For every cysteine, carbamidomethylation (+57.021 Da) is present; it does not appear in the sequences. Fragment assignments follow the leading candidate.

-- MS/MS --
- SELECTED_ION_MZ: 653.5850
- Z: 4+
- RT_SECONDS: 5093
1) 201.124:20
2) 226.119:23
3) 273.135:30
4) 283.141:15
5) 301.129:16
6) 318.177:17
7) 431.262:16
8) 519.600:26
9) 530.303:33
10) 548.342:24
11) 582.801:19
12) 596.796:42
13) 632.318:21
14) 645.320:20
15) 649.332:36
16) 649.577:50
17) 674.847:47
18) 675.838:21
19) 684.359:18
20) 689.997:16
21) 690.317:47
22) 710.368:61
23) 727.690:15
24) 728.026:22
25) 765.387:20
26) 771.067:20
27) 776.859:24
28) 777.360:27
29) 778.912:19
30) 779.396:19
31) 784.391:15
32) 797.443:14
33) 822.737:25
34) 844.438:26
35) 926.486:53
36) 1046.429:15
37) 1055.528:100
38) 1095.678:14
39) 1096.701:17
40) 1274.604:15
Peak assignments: 318.177 y3 +GNK, 431.262 y4 +L, 530.303 y9^2+, 674.847 y12^2+ +SSD, 710.368 y13^2+ +A, 519.600 y14^3+ +H, 771.067 y20^3+, 301.129 b2 +NW, 684.359 b5 +IRN, 797.443 b6 +I, 926.486 b7 +E, 1055.528 b8 +E, 596.796 b9^2+ +H, 632.318 b10^2+ +A, 675.838 b11^2+ +S, 776.859 b13^2+ +SD, 689.997 b17^3+, 727.690 b18^3+ +I, 765.387 b19^3+ +L, 784.391 b20^3+ +G, 273.135 a2, 649.332 prec-NH3^4+, 649.577 prec-NH3^4+ 13C, 728.026 b18^3+ 13C, 777.360 b13^2+ 13C
Hits: {"NWIRNIEEHASSDVERMILGNK": "almost certain"}
Molecular formula: C111H179N35O36S; Mass error: +5.2 ppm; Explained intensity: 70%; Bond coverage: 13 of 21; Residues the ladder does not order: N1-W2, I3-N5, S12-D13, V14-M17, N21-K22

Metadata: The sample material stems from Homo sapiens. Experimental condition: strain: U2OS; treatment: hydroxyurea; time: 24 h; extract: His10-SUMO-2 conjugate purification (denaturing). Proteins were cut into peptides with trypsin. The fragments were produced by HCD.